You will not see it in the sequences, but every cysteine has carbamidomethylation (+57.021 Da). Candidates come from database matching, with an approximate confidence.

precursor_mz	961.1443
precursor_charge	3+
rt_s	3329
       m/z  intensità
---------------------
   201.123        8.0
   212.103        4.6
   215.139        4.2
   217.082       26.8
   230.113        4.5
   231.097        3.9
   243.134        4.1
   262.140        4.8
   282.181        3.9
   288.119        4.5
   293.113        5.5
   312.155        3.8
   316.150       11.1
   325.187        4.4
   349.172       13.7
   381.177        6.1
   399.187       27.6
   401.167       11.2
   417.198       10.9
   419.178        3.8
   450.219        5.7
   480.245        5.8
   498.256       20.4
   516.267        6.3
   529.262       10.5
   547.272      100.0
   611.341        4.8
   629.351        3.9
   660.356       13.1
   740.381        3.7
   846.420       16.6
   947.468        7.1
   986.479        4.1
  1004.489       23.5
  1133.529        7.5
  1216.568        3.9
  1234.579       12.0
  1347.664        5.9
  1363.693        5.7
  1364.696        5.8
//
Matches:
1. SEVTVLESGLQYEVLTEGTGEIPTSDK - 0.99
Modifications: none
Elemental formula: C124H201N29O49
Monoisotopic mass: 2880.4128 Da
Bonds covered: 16 of 26
From protein: Peptidyl-prolyl cis-trans isomerase (fklB, B6ELM8)
Protein positions: 95-121
Taxon: Aliivibrio salmonicida
Measured neutral mass: 2880.411 Da
Order not shown by the fragments: S1-E2, E7-V14, G20-E21, D26-K27
Marked peaks: y2 at 262.140, y3 at 349.172, y4 at 450.219, y5 at 547.272, y6 at 660.356, y8 at 846.420, y9 at 947.468, y10 at 1004.489, y11 at 1133.529, y12 at 1234.579, y13 at 1347.664, b2 at 217.082, b3 at 316.150, b4 at 417.198, b5 at 516.267, b6 at 629.351, y5-H2O at 529.262, y10-H2O at 986.479, y12-H2O at 1216.568, b4-H2O at 399.187, b5-H2O at 498.256, b6-H2O at 611.341, b7-H2O at 740.381, internal VT at 201.123, internal LT at 215.139, internal TE at 231.097, internal LE at 243.134, internal TEG at 288.119, internal YE at 293.113, internal PTSD at 401.167

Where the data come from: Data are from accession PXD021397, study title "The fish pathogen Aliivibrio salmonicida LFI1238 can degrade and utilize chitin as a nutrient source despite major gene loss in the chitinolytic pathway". The sample was prepared from Aliivibrio salmonicida LFI1238. Experimental condition: strain: LFI1238; medium: minimal medium with 1% beta-chitin as sole carbon source; time: mid-exponential phase. Protein cleavage by trypsin. Instrument: Q Exactive (fragmentation by HCD).